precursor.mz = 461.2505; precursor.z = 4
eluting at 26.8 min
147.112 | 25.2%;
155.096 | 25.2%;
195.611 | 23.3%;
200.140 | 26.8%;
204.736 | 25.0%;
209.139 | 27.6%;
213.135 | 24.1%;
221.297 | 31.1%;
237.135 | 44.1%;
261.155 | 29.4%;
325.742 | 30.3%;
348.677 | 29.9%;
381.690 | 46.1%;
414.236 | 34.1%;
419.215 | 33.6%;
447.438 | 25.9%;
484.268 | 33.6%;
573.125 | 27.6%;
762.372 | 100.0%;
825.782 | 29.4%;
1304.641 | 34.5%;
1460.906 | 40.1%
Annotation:
147.11,y1
209.14,a2
237.14,b2
381.69,y7^2
419.22,b7-17^2
484.27,b8^2
762.37,y7
Candidates, best first:
1. HVKDFNLIISGNNDKK (very likely, 90%)
Modified residues: none | Monoisotopic mass: 1840.9795 Da | Mass error: -3.6 ppm | Explained intensity: 42% | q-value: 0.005 | Organism: Flavobacterium johnsoniae | Residues whose order the peaks leave open: H1-V2, K3-I8, S10-K15

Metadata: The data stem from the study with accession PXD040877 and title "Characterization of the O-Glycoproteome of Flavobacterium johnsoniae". Organism(s): Flavobacterium johnsoniae UW101. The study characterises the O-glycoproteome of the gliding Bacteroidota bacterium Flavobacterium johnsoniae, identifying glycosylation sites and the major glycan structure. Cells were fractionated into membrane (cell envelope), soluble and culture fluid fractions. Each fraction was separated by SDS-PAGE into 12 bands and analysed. Experimental condition: strain: UW101; extract: SDS-PAGE gel bands, trypsin digest. Protein cleavage by trypsin. Run on Orbitrap Fusion Lumos.